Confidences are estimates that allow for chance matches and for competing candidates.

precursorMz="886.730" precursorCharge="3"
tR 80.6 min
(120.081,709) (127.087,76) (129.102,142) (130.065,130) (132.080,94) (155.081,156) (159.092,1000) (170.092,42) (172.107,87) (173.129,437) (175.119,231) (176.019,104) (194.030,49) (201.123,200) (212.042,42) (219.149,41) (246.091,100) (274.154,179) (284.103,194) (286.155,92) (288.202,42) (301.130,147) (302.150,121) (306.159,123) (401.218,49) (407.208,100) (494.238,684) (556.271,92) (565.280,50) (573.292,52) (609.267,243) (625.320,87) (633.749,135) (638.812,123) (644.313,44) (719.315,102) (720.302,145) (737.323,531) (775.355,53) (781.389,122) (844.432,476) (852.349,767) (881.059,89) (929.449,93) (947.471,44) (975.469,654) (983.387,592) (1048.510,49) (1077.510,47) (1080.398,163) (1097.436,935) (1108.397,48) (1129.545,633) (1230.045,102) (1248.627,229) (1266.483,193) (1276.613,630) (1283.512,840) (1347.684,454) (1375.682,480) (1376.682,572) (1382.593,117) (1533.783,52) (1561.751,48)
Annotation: 159.092 (immonium W); 1097.436 (y9); 1283.512 (y10); 852.349 (y7); 120.081 (immonium F); 494.238 (y4); 975.469 (b9); 1129.545 (b11); 1276.613 (b12); 983.387 (y8); 1376.682 (b13 isotope); 737.323 (y6); 1375.682 (b13); 844.432 (b8); 1347.684 (a13); 173.129 (a2); 609.267 (y5); 175.119 (y1); 1248.627 (a12); 201.123 (b2); 1266.483 (y10-NH3); 1080.398 (y9-NH3); 155.081 (int. GP); 301.130 (int. WN); 720.302 (y6-NH3); 633.749 (y10-NH3 2+); 306.159 (y2); 638.812 (b12 2+); 781.389 (b14 2+); 302.150 (int. PGF); 1382.593 (y11); 719.315 (y6-H2O); 246.091 (int. NM); 407.208 (y3); 556.271 (b11-H2O 2+); 286.155 (int. VW); 881.059 (precursor-NH3 3+); 127.087 (int. GP-CO); 565.280 (b11 2+); 401.218 (int. PGFV); 1561.751 (b14); 947.471 (a9)
Sequence: TVAGPRFDMPGFVWNMDQDSTMR
Match probability: 99%
Modifications: none; Elemental formula: C115H172N32O35S3; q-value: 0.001; Species: Arabidopsis thaliana; Measured neutral mass: 2657.168 Da

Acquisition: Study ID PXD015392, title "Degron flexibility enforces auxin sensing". The sample was obtained from Arabidopsis thaliana. Digestion was done with trypsin. The instrument was Q Exactive Plus.